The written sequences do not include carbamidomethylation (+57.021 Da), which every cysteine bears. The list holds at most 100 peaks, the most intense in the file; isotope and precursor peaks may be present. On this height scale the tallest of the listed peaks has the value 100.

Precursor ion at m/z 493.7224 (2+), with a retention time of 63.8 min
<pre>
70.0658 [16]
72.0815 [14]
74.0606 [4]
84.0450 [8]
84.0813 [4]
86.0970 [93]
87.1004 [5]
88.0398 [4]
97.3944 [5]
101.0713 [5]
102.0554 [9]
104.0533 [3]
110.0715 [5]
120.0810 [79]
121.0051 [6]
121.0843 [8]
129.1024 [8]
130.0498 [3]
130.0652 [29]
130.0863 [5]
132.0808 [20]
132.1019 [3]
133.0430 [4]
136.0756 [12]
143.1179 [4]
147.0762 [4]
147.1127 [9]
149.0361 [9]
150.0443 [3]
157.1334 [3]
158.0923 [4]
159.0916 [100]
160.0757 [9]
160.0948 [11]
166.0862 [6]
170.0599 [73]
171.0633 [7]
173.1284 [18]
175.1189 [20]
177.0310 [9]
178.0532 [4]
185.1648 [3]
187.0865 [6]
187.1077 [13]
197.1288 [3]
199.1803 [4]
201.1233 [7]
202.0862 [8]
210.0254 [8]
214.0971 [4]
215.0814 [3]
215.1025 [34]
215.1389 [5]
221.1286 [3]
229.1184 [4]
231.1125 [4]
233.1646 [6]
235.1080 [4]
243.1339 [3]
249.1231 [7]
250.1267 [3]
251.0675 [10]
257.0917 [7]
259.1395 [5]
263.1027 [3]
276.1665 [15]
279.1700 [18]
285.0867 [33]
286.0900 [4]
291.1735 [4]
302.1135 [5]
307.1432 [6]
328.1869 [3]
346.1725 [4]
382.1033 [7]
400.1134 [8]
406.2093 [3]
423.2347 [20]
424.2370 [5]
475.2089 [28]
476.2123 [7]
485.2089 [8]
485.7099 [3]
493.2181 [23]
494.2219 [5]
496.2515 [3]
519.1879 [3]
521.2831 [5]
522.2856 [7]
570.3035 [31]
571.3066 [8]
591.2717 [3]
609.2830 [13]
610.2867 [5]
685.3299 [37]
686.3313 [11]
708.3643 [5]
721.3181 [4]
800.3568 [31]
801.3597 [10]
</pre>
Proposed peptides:
1. WDDFFTR [99%]
Mods: none
Molecular formula: C47H59N11O13
Error: +0.9 ppm
Intensity explained: 35%
Order taken from the database: none
Explained peaks: 74.0606 = imm(T); 88.0398 = imm(D); 120.0810 = imm(F); 121.0843 = imm(F) isotope; 158.0923 = y1-NH3; 159.0916 = imm(W); 160.0948 = imm(W) isotope; 175.1189 = y1; 259.1395 = y2-NH3; 276.1665 = y2; 302.1135 = b2; 406.2093 = y3-NH3; 423.2347 = y3; 424.2370 = y3 isotope; 485.2089 = prec-NH3++; 485.7099 = prec-NH3++ isotope; 570.3035 = y4; 571.3066 = y4 isotope; 685.3299 = y5; 686.3313 = y5 isotope; 800.3568 = y6; 801.3597 = y6 isotope

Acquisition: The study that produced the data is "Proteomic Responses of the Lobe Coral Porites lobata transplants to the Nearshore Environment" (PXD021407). The biological material was derived from Porites lobata. Experimental condition: material: coral fragment; extract: host S9 post-mitochondrial protein fraction, tryptic digest. The proteins had been digested by trypsin. MS2 spectra: HCD, acquired on Q Exactive.